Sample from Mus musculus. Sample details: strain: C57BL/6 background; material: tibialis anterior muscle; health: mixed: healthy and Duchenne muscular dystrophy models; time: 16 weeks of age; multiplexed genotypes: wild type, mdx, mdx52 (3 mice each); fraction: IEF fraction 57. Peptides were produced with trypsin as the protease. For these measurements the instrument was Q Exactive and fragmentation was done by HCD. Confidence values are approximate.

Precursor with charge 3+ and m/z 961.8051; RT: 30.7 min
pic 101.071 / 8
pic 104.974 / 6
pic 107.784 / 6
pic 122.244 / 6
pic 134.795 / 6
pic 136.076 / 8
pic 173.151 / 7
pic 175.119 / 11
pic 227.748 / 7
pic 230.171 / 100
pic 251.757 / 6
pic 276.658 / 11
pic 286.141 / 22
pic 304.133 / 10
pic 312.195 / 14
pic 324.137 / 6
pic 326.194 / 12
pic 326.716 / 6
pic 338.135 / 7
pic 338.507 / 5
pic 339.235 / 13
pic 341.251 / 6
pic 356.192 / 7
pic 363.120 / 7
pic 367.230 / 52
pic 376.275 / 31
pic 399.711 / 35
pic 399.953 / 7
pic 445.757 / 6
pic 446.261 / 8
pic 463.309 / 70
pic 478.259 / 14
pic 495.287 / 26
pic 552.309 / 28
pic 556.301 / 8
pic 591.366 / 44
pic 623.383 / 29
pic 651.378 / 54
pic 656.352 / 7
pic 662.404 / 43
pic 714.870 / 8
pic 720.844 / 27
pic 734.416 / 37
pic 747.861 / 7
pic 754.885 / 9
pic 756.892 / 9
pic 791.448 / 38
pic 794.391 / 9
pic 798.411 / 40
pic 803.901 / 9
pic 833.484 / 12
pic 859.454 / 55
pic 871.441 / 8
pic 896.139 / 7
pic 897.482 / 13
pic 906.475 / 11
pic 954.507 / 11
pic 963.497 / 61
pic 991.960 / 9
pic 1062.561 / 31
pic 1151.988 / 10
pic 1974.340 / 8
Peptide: [Acetyl]-HQGVM[Oxidation]VGM[Oxidation]GQK[TMT6plex]DSYVGDEAQSK[TMT6plex]
Assignment confidence: 90%
Other possibilities: nothing close
Precursor mass error: -0.3 ppm; Share of listed intensity explained: 38%; Backbone bonds with an ion: 8 of 21; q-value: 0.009; Precursor neutral mass: 2882.393 Da; Order not fixed by the main ion series: H1-Y14
Identified fragments:
  101.07 immonium Q
  136.08 immonium Y
  230.17 cleaved tag
  304.13 internal GVM[Oxidation]
  376.28 y1
  463.31 y2
  591.37 y3
  662.40 y4
  791.45 y5
  906.48 y6
  963.50 y7
  1062.56 y8